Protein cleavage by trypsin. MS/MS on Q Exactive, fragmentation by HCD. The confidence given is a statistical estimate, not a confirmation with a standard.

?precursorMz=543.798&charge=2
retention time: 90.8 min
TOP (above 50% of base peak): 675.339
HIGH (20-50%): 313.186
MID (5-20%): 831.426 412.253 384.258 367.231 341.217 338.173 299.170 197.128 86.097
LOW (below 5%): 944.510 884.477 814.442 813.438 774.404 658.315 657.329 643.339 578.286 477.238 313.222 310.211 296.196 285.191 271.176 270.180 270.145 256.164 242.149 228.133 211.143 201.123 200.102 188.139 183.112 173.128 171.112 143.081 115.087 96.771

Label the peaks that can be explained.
{"y5": 477.24, "y6 +T": 578.29, "y7 +P": 675.34, "y7(2+)": 338.17, "y8 +V": 774.40, "y9 +G": 831.43, "y10 +L": 944.51, "b2 +AA": 143.08, "b3 +L": 256.16, "b4 +G": 313.19, "b5 +V": 412.25, "y7-H2O": 657.33, "y7-NH3": 658.32, "a2": 115.09, "a4": 285.19, "a5": 384.26, "internal LG": 171.11, "internal VP": 197.13, "internal ALG": 242.15, "internal LGV": 270.18, "internal ALGV": 341.22, "internal LGVP": 367.23, "imm(L/I)": 86.10}

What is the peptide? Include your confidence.
AALGVPTGSASR [0.99]